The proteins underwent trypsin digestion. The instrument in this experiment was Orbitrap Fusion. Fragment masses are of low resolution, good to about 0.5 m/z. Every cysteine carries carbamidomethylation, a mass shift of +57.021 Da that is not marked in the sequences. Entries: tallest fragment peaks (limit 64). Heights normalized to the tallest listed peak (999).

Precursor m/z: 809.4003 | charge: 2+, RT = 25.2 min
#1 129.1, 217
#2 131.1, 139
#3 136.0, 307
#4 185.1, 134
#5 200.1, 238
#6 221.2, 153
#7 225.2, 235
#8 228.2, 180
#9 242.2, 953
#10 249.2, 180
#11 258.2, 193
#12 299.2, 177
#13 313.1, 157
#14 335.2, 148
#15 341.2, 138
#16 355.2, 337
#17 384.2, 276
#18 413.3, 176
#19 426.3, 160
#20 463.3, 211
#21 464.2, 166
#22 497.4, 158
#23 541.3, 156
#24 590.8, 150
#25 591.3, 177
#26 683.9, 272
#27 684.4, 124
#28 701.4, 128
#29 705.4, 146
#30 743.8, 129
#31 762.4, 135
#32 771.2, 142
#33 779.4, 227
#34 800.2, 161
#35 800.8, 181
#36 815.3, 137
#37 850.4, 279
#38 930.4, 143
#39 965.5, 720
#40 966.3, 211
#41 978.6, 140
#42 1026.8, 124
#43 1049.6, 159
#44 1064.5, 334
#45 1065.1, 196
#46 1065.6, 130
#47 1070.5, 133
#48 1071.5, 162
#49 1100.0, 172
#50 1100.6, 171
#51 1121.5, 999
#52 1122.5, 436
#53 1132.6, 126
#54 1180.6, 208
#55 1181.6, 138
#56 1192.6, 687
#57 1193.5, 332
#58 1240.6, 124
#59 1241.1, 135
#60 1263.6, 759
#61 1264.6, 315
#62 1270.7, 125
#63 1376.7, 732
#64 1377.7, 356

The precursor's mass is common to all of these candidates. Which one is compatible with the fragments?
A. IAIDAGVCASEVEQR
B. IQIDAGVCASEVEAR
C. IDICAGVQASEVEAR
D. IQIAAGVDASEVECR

Option D. Ion types: b and y; matched: 5 for A, 5 for B, 0 for C and 14 for D.

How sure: very high
Peak labels:
1121.5	y10
242.2	b2
1263.6	y12
1376.7	y13
965.5	y8
1192.6	y11
1122.5	y10 iso1
1377.7	y13 iso1
355.2	b3
1064.5	y9
1193.5	y11 iso1
1264.6	y12 iso1
850.4	y7
225.2	b2-NH3
779.4	y6
966.3	y8 iso1
464.2	y3
426.3	b4
497.4	b5
335.2	y2
762.4	y6-NH3